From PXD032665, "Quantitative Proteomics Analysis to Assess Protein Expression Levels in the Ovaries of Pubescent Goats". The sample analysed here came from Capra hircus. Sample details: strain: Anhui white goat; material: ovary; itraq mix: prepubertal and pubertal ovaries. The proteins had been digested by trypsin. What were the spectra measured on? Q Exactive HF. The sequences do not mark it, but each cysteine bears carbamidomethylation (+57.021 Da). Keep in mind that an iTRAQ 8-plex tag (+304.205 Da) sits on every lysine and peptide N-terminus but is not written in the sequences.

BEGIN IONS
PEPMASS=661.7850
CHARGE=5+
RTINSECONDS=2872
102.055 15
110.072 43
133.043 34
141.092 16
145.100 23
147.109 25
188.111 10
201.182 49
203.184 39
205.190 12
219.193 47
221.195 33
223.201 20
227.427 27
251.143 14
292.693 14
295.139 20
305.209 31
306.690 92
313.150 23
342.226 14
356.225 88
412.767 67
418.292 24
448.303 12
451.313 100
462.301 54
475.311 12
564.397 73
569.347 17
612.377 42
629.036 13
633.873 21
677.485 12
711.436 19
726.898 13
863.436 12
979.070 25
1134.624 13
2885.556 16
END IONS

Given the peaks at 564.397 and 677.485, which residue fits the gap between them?
The residue matching the gap of 113.088 is leucine or isoleucine (L/I), residue mass 113.084.

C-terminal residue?
Residue: lysine (K).

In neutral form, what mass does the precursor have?
Taking the proton mass 1.00728 off the m/z and then multiplying by 5 gives 3303.889 Da.

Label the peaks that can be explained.
451.31  y1 +K
564.40  y2 +L
677.49  y3 +I
418.29  b1 +L
475.31  b2 +G
612.38  b3 +H
306.69  b3++
711.44  b4 +V
356.23  b4++
412.77  b5++ +L
462.30  b6++ +V
569.35  b8++ +VD
633.87  b9++ +E
726.90  b11++ +AD
629.04  b12+++ +K
1134.62  b16++
295.14  int PTN-H2O
313.15  int PTN
102.06  immonium E
110.07  immonium H
133.04  immonium C(cam)
305.21  intact tag

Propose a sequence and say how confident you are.
1. LGHVLVVDEADKAPTNVTCILK, very strong, 99%

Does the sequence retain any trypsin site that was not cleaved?
Yes, 1: after K12.

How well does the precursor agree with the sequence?
Calc. m/z 661.7871, error -3.2 ppm.

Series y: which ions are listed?
y1, y2 and y3.

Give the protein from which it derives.
von Willebrand factor A domain-containing protein 8 (VWA8, A0A452ENH6), residues 838 to 859 (other genes whose proteins hold it: 5).